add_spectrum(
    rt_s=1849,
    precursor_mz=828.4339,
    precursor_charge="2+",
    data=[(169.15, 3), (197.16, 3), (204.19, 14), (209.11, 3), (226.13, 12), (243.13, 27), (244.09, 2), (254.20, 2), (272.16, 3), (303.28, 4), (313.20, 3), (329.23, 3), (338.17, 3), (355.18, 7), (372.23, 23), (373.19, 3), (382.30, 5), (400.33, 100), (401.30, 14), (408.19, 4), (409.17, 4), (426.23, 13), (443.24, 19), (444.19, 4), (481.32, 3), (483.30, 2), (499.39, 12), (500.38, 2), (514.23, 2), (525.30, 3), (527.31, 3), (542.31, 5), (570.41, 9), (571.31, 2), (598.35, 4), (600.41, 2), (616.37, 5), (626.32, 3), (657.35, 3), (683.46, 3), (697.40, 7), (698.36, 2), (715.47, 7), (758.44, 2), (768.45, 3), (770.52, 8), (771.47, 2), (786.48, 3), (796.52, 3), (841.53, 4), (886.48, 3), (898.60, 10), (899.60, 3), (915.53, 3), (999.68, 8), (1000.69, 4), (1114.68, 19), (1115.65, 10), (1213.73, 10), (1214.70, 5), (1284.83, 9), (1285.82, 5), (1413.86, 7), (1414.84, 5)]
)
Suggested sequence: NQEAVDTGASIAVPVGK
How sure: near certain
Calculated mass: 1654.8526 Da | Intensity explained: 83% | Backbone bonds with an ion: 14 of 16 | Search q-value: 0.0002 | Order not shown by the fragments: N1-Q2, G16-K17
Annotation: 400.33 -> y4+ | 243.13 -> b2+ | 372.23 -> b3+ | 443.24 -> b4+ | 1114.68 -> y12+ | 401.30 -> y4+ isotope | 204.19 -> y2+ | 426.23 -> b4-NH3+ | 499.39 -> y5+ | 226.13 -> b2-NH3+ | 898.60 -> y10+ | 1213.73 -> y13+ | 1115.65 -> y12+ isotope | 570.41 -> y6+ | 1284.83 -> y14+ | 999.68 -> y11+ | 770.52 -> y8+ | 355.18 -> b3-NH3+ | 1413.86 -> y15+ | 1214.70 -> y13+ isotope | 382.30 -> y4-H2O+ | 1285.82 -> y14+ isotope | 1414.84 -> y15+ isotope | 542.31 -> b5+ | 444.19 -> b4+ isotope | 303.28 -> y3+ | 1000.69 -> y11+ isotope | 841.53 -> y9+ | 683.46 -> y7+ | 899.60 -> y10+ isotope | 525.30 -> b5-NH3+ | 886.48 -> b9+ | 373.19 -> b3+ isotope | 657.35 -> b6+ | 481.32 -> y5-H2O+ | 571.31 -> y6+ isotope | 514.23 -> a5+ | 758.44 -> b7+

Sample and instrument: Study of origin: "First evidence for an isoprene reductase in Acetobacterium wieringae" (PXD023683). Sample conditions: organism: enrichment culture (Acetobacterium wieringae and Comamonas sp.); material: cells; medium: H2/bicarbonate minimal medium; treatment: no isoprene; time: 10 days. The proteins were cleaved with trypsin. MS2 spectra: HCD, acquired on Orbitrap Fusion Lumos. Fragment m/z values are accurate only to about 0.5.